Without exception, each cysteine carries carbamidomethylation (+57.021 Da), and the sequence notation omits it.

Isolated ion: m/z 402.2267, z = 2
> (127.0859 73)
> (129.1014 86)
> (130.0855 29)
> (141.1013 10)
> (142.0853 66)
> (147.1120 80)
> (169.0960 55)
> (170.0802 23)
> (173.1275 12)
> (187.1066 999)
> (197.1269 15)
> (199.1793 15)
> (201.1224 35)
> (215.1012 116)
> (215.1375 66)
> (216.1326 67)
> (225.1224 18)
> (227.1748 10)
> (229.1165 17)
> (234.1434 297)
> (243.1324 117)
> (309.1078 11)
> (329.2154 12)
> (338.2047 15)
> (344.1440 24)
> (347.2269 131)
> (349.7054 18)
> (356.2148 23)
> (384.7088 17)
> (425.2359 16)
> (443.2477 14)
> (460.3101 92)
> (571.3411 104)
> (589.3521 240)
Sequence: DVELLSK
Estimated confidence: high
Competing matches: n/a
Mass error: -6.0 ppm
Explained intensity: 90%
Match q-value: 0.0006
Residues whose order the peaks leave open: D1-V2
Assignments: 187.1066 a2 | 234.1434 y2 | 589.3521 y5 | 347.2269 y3 | 243.1324 int(EL) | 215.1012 b2 | 571.3411 y5-H2O | 460.3101 y4 | 129.1014 y1-H2O | 147.1120 y1 | 216.1326 y2-H2O | 215.1375 int(EL-CO) | 201.1224 int(LS) | 130.0855 y1-NH3 | 344.1440 b3 | 356.2148 int(ELL) | 225.1224 int(EL-H2O) | 229.1165 int(VE) | 199.1793 int(LL-CO) | 338.2047 int(ELL-H2O) | 443.2477 int(ELLS) | 329.2154 y3-H2O | 173.1275 int(LS-CO) | 227.1748 int(LL)

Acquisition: The protease used was trypsin. MS/MS on Orbitrap Exploris 480, fragmentation by HCD.